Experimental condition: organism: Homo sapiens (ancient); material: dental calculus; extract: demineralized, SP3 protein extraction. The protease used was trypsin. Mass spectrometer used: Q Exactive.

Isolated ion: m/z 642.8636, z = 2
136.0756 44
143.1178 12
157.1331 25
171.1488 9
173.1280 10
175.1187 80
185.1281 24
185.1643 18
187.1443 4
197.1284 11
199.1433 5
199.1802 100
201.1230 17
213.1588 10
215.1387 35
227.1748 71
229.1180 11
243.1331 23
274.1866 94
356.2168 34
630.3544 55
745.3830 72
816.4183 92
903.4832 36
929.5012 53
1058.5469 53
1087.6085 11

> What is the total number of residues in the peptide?
Its length is 11 residues.

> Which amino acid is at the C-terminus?
Arginine, written R.

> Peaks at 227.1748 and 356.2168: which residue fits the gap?
The interval measures 129.0420 and matches glutamate (E), residue mass 129.0426.

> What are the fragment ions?
175.1187: y1, 274.1866: y2, 630.3544: y5, 745.3830: y6, 816.4183: y7, 929.5012: y8, 1058.5469: y9, 227.1748: b2, 356.2168: b3, 199.1802: a2, 157.1331: internal LA-CO, 185.1281: internal LA, 201.1230: internal ID-CO, 215.1387: internal LE-CO, 229.1180: internal ID, 243.1331: internal LE

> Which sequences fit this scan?
1. LLELADQIDVR, very strong, 99%

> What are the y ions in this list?
y1, y2, y5, y6, y7, y8 and y9.

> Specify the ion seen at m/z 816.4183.
m/z 816.4183 = y7; the last 7 residues (ADQIDVR), charge 1+.

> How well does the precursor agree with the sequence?
The m/z calculates to 642.8615, so the error is +3.2 ppm.